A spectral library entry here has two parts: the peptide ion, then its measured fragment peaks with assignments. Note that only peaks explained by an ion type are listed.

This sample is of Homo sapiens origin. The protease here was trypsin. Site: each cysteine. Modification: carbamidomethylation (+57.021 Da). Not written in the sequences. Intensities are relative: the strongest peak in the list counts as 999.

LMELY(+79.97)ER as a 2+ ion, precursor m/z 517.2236
217.139:28 [a2]
245.134:64 [b2]
261.093:17 [int. ME]
304.160:32 [y2]
374.175:58 [b3]
460.690:43 [y6^2]
487.255:28 [b4]
547.189:166 [y3]
660.277:476 [y4]
771.304:999 [y5-18]
789.317:924 [y5]
902.337:64 [y6-18]
920.356:654 [y6]
Match probability: 99%

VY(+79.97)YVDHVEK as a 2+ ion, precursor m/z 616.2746
315.114:35 [a2]
343.109:103 [b2]
375.222:32 [y3]
478.708:16 [b7^2]
506.174:36 [b3]
512.282:75 [y4]
515.228:16 [int. YVDH]
557.734:15 [y8-18^2]
605.233:30 [b4]
607.266:43 [precursor-18^2]
610.292:21 [y5-17]
627.308:43 [y5]
708.365:19 [y6-18]
720.267:38 [b5]
726.376:87 [y6]
857.327:70 [b6]
871.417:17 [y7-18]
889.443:205 [y7]
1085.434:60 [b8]
1132.470:270 [y8]
1231.539:999 [precursor]
Match probability: 99%

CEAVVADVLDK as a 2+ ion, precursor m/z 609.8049
262.140:335 [y2]
333.121:92 [a3]
343.108:141 [b3-18]
361.120:882 [b3]
456.255:206 [y9-18^2]
460.186:97 [b4]
474.293:348 [y4]
559.258:146 [b5]
589.323:476 [y5]
601.299:324 [precursor-17^2]
642.346:175 [y6-18]
660.354:976 [y6]
759.425:896 [y7]
826.365:127 [b8-18]
844.388:115 [b8]
858.483:444 [y8]
929.525:999 [y9]
1040.558:109 [y10-18]
Match probability: 99%